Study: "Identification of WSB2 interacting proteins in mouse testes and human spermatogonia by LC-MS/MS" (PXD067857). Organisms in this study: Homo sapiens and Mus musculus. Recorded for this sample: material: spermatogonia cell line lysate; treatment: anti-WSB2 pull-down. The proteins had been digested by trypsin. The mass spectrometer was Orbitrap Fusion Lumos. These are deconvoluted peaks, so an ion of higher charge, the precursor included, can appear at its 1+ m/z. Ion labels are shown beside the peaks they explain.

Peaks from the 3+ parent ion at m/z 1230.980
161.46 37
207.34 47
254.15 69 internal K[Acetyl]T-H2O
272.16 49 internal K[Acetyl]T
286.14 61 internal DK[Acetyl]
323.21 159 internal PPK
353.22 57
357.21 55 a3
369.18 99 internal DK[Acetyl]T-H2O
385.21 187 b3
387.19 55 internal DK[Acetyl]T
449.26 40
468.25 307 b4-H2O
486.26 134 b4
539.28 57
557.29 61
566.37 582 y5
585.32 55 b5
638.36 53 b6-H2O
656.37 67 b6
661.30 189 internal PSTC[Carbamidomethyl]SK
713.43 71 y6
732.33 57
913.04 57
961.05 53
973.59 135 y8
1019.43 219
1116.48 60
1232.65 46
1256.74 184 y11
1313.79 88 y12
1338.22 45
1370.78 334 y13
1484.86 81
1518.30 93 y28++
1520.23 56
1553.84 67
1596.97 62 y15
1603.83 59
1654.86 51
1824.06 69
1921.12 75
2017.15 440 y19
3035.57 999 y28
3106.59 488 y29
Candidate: VDK[Acetyl]TVAPSTC[Carbamidomethyl]SKPTC[Carbamidomethyl]PPPELLGGPSVFIFPPKPK
Confidence: 0.40
Alternatives: none in contention